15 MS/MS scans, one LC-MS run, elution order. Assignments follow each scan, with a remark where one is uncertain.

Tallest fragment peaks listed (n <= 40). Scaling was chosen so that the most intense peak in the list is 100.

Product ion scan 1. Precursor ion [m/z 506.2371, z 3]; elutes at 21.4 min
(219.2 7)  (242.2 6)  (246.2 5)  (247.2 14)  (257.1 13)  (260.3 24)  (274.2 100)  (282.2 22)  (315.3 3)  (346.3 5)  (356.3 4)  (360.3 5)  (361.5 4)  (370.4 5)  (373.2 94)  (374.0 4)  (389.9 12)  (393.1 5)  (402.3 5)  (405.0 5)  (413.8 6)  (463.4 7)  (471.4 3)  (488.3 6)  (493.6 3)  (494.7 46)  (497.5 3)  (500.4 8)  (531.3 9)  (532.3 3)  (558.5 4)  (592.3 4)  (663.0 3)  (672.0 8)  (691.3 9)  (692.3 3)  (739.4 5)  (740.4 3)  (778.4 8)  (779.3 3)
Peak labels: {"274.2": "y2+", "402.3": "y3+", "531.3": "y4+", "691.3": "y5+", "778.4": "y6+", "389.9": "y6++", "592.3": "b6+", "739.4": "b7+", "413.8": "b8++", "672.0": "b12++", "257.1": "y2-NH3+", "500.4": "precursor-H2O+++", "532.3": "y4+ M+1", "692.3": "y5+ M+1", "740.4": "b7+ M+1", "779.3": "y6+ M+1"}
Top hit: QAHSPAFSC(+57.02)EQVR (almost certain, 99%)
Mass error: +0.4 ppm | Protein match: Monocyte differentiation antigen CD14 (CD14, P08571)

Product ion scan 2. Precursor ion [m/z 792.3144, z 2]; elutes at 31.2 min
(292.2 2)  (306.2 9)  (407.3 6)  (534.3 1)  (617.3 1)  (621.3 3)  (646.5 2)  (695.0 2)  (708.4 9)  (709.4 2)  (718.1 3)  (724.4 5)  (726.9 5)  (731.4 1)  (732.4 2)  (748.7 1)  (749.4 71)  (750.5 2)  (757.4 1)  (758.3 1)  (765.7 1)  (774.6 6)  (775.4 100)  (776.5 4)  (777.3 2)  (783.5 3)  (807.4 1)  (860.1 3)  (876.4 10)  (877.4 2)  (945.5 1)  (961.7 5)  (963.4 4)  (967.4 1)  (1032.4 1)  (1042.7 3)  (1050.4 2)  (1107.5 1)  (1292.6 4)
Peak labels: {"292.2": "y2+", "534.3": "y5+", "621.3": "y6+", "708.4": "y7+", "617.3": "b5+", "777.3": "b6+", "876.4": "b7+", "963.4": "b8+", "1050.4": "b9+", "1107.5": "b10+", "1292.6": "b12+", "726.9": "b13++", "945.5": "b8-H2O+", "783.5": "precursor-H2O++", "709.4": "y7+ M+1", "877.4": "b7+ M+1"}
Top hit: SDHYNC(+57.02)VSSGGQC(+57.02)L (almost certain, 99%)
Mass error: +0.1 ppm | Protein match: Beta-defensin 1 (DEFB1, P60022)

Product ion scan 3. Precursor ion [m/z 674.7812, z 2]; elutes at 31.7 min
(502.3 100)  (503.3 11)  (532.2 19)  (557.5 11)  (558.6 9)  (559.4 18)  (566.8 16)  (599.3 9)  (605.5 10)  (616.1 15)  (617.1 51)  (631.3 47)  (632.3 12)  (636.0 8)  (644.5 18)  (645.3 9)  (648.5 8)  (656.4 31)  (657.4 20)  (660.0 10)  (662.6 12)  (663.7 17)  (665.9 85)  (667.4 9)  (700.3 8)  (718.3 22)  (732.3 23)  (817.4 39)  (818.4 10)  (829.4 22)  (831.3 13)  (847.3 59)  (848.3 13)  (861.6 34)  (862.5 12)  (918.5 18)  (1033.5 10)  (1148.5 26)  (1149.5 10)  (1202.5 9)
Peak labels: {"502.3": "y4+", "631.3": "y5+", "817.4": "y6+", "918.5": "y7+", "1033.5": "y8+", "1148.5": "y9+", "532.2": "b5+", "718.3": "b6+", "847.3": "b7+", "1202.5": "b10+", "700.3": "b6-H2O+", "829.4": "b7-H2O+", "665.9": "precursor-H2O++", "503.3": "y4+ M+1", "632.3": "y5+ M+1", "818.4": "y6+ M+1", "848.3": "b7+ M+1", "1149.5": "y9+ M+1"}
Top hit: AEDDTWEPEQ(+0.98)K (highly likely, 95%)
Mass error: +0.9 ppm | Protein match: Pro-epidermal growth factor (EGF, P01133)

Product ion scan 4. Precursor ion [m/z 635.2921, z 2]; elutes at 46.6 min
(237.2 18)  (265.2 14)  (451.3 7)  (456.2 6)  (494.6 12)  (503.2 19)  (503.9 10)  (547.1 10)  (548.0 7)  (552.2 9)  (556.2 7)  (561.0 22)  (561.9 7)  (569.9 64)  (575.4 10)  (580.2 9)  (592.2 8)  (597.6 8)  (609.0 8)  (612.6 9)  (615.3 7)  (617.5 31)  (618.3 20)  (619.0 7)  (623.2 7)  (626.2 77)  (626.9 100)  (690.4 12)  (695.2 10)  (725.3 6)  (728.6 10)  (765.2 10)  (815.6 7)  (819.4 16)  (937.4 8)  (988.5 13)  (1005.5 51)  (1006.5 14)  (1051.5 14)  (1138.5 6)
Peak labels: {"575.4": "y5+", "690.4": "y6+", "819.4": "y7+", "1005.5": "y8+", "503.2": "y8++", "265.2": "b2+", "451.3": "b3+", "580.2": "b4+", "695.2": "b5+", "937.4": "b7+", "1051.5": "b8+", "1138.5": "b9+", "569.9": "b9++", "988.5": "y8-NH3+", "237.2": "a2+", "552.2": "a4+", "626.2": "precursor-H2O++", "1006.5": "y8+ M+1"}
Top hit: TYWEDNKNSL (almost certain, 99%)
Mass error: +1.8 ppm | Protein match: Carboxypeptidase E (CPE, P16870)

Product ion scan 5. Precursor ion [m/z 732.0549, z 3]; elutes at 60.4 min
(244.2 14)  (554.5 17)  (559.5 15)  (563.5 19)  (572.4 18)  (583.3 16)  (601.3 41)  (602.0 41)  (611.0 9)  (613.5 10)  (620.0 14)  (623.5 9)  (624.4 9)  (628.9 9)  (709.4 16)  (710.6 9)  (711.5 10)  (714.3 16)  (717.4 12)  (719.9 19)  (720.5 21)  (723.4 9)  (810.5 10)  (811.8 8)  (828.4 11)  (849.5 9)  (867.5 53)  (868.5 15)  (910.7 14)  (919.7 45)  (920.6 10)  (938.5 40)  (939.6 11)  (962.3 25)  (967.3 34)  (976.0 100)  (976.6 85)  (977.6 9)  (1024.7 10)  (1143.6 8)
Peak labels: {"244.2": "y2+", "572.4": "y5+", "709.4": "y6+", "810.5": "y7+", "867.5": "y8+", "938.5": "y9+", "828.4": "b7+", "1143.6": "b10+", "628.9": "b11++", "811.8": "b15++", "976.0": "b18++", "1024.7": "b19++", "849.5": "y8-H2O+", "563.5": "b10-H2O++", "620.0": "b11-H2O++", "967.3": "b18-H2O++", "613.5": "y17+++ or b17+++", "910.7": "b17-H2O++ or y17-H2O++", "919.7": "y17++ or b17++", "710.6": "y6+ M+1", "868.5": "y8+ M+1", "939.6": "y9+ M+1"}
Top hit: LQDERAN(+0.98)LTTLAGTHTNIPK (about even, 55%); alternatively LQ(+0.98)DERANLTTLAGTHTNIPK (less likely, 30%)
Positional isomers that this scan does not fully resolve.
Protein match: Dipeptidase 1 (DPEP1, P16444)

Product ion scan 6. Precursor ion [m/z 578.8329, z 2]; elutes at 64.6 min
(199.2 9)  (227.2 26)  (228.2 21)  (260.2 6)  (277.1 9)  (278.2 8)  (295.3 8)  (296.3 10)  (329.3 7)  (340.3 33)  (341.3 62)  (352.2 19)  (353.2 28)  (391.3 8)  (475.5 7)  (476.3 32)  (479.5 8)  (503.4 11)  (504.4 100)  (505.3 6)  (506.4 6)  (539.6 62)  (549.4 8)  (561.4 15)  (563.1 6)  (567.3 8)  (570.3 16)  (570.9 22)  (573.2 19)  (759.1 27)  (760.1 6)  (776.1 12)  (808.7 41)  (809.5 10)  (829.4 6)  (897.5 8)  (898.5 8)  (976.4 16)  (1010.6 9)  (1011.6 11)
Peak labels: {"260.2": "y2+", "329.3": "b3+", "897.5": "b9+", "1010.6": "b10+", "341.3": "y3-H2O+"}
Top hit: AKEIGADLVLQ (about even, 45%)

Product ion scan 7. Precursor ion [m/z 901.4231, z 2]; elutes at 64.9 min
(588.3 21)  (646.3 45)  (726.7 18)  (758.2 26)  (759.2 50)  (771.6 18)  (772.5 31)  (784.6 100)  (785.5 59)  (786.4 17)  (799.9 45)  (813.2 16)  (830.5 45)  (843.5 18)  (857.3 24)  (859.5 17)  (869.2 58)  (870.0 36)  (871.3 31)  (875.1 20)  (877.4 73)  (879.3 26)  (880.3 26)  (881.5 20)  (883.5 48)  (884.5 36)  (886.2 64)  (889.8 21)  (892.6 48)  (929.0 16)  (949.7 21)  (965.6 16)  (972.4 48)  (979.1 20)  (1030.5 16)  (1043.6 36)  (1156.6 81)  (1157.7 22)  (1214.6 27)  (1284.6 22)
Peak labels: {"646.3": "y6+", "830.5": "y8+", "1030.5": "y10+", "1214.6": "y12+", "588.3": "b5+", "772.5": "b7+", "859.5": "b8+", "972.4": "b9+", "1043.6": "b10+", "1156.6": "b11+", "1284.6": "b12+", "892.6": "precursor-H2O++", "1157.7": "b11+ M+1"}
Top hit: IADQC(+57.02)PSSLAIQENANA (highly likely, 90%)
Mass error: +0.2 ppm | Protein match: Fructose-bisphosphate aldolase B (ALDOB, P05062)

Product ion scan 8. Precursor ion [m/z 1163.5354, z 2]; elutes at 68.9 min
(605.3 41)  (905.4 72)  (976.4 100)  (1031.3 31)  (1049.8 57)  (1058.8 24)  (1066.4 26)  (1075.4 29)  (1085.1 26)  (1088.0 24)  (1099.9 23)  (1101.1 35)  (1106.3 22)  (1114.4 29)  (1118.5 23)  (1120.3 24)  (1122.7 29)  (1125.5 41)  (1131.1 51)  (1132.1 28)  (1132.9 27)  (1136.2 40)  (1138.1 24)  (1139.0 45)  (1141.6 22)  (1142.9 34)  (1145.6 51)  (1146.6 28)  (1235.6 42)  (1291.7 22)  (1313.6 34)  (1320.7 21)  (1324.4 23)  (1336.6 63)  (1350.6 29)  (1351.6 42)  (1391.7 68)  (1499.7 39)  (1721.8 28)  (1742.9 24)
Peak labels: {"605.3": "y6+", "905.4": "y9+", "976.4": "y10+", "1075.4": "y11+", "1235.6": "y12+", "1336.6": "y13+", "1499.7": "y14+", "1742.9": "y17+", "1049.8": "y20++", "1114.4": "y21++", "1350.6": "b12+", "1721.8": "b16+"}
Top hit: VQLQDGGEYTC(+57.02)VASNVAGTN(+0.98)NK (about even, 45%); alternatively VQLQDGGEYTC(+57.02)VASNVAGTNN(+0.98)K (about even, 45%)
Positional isomers that this scan does not fully resolve.
Protein match: Hemicentin-1 (HMCN1, Q96RW7)

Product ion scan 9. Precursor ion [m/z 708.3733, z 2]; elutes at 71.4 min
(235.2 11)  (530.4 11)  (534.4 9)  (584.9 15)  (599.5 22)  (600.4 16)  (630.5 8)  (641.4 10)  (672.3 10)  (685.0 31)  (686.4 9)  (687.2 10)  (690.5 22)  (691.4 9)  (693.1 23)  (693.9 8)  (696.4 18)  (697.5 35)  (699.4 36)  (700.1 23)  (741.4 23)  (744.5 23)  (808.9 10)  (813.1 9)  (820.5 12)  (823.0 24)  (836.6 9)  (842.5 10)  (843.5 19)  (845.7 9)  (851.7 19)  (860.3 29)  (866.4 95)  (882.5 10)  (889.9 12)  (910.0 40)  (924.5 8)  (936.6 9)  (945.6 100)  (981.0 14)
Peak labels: {"530.4": "y4+", "744.5": "y6+", "843.5": "y7+", "672.3": "b6+", "699.4": "precursor-H2O++"}
Top hit: VEENTVDVEILR (about even, 45%)

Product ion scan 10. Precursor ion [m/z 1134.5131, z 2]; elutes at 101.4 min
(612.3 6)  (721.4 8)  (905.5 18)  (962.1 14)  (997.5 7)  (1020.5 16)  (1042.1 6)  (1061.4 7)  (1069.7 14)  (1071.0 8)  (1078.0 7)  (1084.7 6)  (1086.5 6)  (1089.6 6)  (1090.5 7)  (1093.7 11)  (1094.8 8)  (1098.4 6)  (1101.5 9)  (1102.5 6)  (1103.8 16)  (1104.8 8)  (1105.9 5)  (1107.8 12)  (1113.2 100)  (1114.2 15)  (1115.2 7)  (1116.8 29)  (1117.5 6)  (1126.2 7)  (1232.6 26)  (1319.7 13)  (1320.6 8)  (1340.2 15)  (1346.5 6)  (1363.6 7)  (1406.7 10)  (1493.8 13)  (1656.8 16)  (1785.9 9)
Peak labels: {"721.4": "y6+", "905.5": "y8+", "1020.5": "y9+", "1232.6": "y11+", "1319.7": "y12+", "1406.7": "y13+", "1493.8": "y14+", "1656.8": "y15+", "1785.9": "y16+", "962.1": "y17++", "997.5": "y18++", "1069.7": "y20++", "612.3": "b6+", "1363.6": "b13+", "1117.5": "y10-H2O+", "1346.5": "b13-NH3+", "1320.6": "y12+ M+1"}
Top hit: (+43.01)-SGSAHEYSSSPDDAIFQSLAR (highly likely, 85%)
Mass error: +1.1 ppm | Protein match: Carboxypeptidase E (CPE, P16870)

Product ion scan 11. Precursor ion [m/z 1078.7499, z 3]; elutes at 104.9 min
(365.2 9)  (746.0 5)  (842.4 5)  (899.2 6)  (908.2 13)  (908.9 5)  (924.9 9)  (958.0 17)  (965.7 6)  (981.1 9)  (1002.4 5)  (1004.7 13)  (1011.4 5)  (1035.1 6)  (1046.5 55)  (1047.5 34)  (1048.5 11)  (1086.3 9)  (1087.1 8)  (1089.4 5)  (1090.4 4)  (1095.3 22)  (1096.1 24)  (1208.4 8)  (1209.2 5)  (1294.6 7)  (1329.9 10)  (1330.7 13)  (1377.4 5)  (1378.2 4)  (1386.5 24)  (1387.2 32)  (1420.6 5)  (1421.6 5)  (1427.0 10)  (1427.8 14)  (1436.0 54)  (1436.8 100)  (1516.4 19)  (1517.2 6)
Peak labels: {"365.2": "y3+", "1046.5": "y10+", "1420.6": "y13+", "842.4": "b7+", "1002.4": "b8+", "1089.4": "b9+", "1330.7": "b12+", "746.0": "b13++", "908.2": "b17++", "965.7": "b18++", "1095.3": "b20++", "1208.4": "b22++", "1329.9": "b25++", "1386.5": "b26++", "1436.0": "b27++", "1086.3": "b20-H2O++", "1047.5": "y10+ M+1", "1090.4": "b9+ M+1", "1421.6": "y13+ M+1"}
Top hit: GDGWHC(+57.02)EC(+57.02)SPGSC(+57.02)GPGLDC(+57.02)VPEGDALVC(+57.02)AD (highly likely, 90%)
Mass error: +0.8 ppm | Protein match: Uromodulin (UMOD, P07911)

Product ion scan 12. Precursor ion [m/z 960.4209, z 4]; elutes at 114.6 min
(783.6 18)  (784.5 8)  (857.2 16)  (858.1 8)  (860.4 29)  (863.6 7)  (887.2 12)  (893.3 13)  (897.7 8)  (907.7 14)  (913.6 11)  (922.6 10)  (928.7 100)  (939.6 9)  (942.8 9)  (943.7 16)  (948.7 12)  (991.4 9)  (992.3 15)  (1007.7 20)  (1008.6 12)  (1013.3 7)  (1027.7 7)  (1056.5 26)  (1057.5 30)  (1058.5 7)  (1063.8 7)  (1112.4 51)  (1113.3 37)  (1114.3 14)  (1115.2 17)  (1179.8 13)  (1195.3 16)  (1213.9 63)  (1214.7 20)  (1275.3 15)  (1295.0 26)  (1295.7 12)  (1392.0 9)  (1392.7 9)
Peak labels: {"783.6": "y13++", "942.8": "y16++", "1007.7": "y17++", "1392.0": "y24++", "1056.5": "b9+", "1013.3": "b18++", "1063.8": "b19++"}
Top hit: EGDHEFLEVPEAQEDVEATFPVHQPGN(+0.98)YSC(+57.02)SYR via the M+1 peak (about even, 40%); alternatively EGDHEFLEVPEAQEDVEATFPVHQ(+0.98)PGN(+0.98)YSC(+57.02)SYR (less likely, 20%); alternatively EGDHEFLEVPEAQEDVEATFPVHQ(+0.98)PGNYSC(+57.02)SYR via the M+1 peak (less likely, 15%)
The extra dalton could be deamidation or an isotope peak.

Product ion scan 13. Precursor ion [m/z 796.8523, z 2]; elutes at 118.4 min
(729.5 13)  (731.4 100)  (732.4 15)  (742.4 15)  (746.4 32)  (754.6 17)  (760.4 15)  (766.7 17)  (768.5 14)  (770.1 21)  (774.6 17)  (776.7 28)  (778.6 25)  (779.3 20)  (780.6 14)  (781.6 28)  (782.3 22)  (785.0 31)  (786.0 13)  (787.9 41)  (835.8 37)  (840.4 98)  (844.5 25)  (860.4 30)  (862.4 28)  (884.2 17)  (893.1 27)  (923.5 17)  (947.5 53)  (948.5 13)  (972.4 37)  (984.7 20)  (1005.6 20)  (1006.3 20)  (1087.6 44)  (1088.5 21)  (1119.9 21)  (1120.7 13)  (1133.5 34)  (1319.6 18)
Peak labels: {"731.4": "y5+", "860.4": "y6+", "947.5": "y7+", "1133.5": "y8+", "1319.6": "y10+", "862.4": "b7+", "787.9": "precursor-H2O++", "732.4": "y5+ M+1", "948.5": "y7+ M+1"}
Top hit: SWGEWSEPLWC(+57.02)R (highly likely, 90%)
Mass error: +1.4 ppm | Protein match: Vitelline membrane outer layer protein 1 homolog (VMO1, Q7Z5L0)

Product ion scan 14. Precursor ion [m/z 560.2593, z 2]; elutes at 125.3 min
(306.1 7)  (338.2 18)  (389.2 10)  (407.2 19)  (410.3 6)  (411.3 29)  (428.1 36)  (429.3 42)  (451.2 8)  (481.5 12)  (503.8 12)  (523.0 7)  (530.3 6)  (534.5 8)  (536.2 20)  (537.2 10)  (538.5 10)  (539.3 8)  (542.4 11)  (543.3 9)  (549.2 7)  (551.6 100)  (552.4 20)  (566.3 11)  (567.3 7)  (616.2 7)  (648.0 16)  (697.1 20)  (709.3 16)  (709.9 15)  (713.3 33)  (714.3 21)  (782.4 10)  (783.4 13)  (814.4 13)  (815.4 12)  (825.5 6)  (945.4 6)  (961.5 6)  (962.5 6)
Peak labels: {"338.2": "y2+", "451.2": "y3+", "566.3": "y4+", "713.3": "y5+", "814.4": "y6+", "961.5": "y7+", "306.1": "b2+", "407.2": "b3+", "782.4": "b6+", "945.4": "b7+", "549.2": "y4-NH3+", "389.2": "b3-H2O+", "536.2": "b4-H2O+", "551.6": "precursor-H2O++"}
Top hit: (+43.01)-DFTFDLYR (highly likely, 85%)
Mass error: +0.7 ppm | Protein match: Plasma serine protease inhibitor (SERPINA5, P05154)

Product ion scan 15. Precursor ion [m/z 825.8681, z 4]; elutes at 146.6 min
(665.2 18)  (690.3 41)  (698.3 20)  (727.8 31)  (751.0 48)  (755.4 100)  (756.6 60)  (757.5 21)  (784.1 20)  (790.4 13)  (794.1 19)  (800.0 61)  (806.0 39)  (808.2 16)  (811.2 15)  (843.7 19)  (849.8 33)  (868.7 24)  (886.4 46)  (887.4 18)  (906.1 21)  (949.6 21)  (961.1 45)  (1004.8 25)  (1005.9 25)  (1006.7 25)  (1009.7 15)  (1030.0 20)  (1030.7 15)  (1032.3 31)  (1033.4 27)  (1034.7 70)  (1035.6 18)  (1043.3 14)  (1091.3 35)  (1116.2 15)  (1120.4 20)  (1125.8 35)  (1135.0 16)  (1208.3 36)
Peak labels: {"698.3": "y5+", "755.4": "y6+", "886.4": "y7+", "1033.4": "y8+", "1120.4": "y9+", "784.1": "b14++", "906.1": "b16++", "949.6": "b17++", "1005.9": "b18++", "1034.7": "b19++", "690.3": "b19+++", "1091.3": "b20++", "727.8": "b20+++", "1208.3": "b22++", "806.0": "b22+++", "868.7": "b24+++", "961.1": "b26+++", "756.6": "y6+ M+1", "887.4": "y7+ M+1"}
Top hit: GWNFTGAHSGHLWN(+0.98)PM(+15.99)SIGISFMGNYMDR (about even, 40%); alternatively GWN(+0.98)FTGAHSGHLWNPM(+15.99)SIGISFMGNYMDR (less likely, 35%)
Positional isomers that this scan does not fully resolve.

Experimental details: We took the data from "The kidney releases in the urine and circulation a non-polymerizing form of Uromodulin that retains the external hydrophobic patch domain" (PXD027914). Derived from Homo sapiens. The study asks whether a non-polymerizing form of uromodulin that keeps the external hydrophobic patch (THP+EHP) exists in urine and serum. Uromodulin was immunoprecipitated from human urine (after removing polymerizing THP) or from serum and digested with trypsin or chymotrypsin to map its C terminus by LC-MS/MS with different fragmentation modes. Sample details: method: Orbitrap Fusion Lumos, trypsin digest, CID. Proteolysis was carried out with trypsin. Ion dissociation was performed by CID. MS2 resolution: low (0.5 m/z tolerance).